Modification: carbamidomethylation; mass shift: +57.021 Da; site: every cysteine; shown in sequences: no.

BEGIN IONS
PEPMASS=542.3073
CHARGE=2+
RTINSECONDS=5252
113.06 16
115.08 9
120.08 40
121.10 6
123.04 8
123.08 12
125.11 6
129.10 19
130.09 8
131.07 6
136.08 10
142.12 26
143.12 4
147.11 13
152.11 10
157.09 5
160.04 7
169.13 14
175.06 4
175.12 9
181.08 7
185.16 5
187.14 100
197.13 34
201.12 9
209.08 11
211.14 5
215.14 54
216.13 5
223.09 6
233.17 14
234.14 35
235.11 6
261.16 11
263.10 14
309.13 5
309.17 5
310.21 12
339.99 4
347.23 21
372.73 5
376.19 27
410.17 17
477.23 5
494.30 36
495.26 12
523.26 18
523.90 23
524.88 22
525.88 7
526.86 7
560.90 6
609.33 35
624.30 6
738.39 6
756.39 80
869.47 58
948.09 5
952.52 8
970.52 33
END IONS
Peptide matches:
1) LTLFDFLSK (high)
Calculated mass: 1082.6012 Da
Matched intensity: 70%
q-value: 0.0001
Precursor neutral mass: 1082.600 Da
Order taken from the database: none
Identified fragments: 187.14 is a2, 756.39 is y6, 869.47 is y7, 215.14 is b2, 120.08 is imm(F), 494.30 is y4, 234.14 is y2, 609.33 is y5, 197.13 is b2-H2O, 970.52 is y8, 376.19 is internal LFD, 347.23 is y3, 129.10 is y1-H2O, 523.26 is internal LFDF, 410.17 is internal FDF, 233.17 is internal LF-CO, 263.10 is internal FD, 147.11 is y1, 310.21 is b3-H2O, 261.16 is internal LF, 201.12 is internal LS, 952.52 is y8-H2O, 130.09 is y1-NH3, 235.11 is internal FD-CO, 216.13 is y2-H2O, 477.23 is internal TLFD

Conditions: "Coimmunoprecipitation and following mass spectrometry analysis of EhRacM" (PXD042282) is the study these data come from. Taxonomy: Entamoeba histolytica HM-1:IMSS. Proteolysis was carried out with trypsin. Instrument = Orbitrap Fusion Lumos.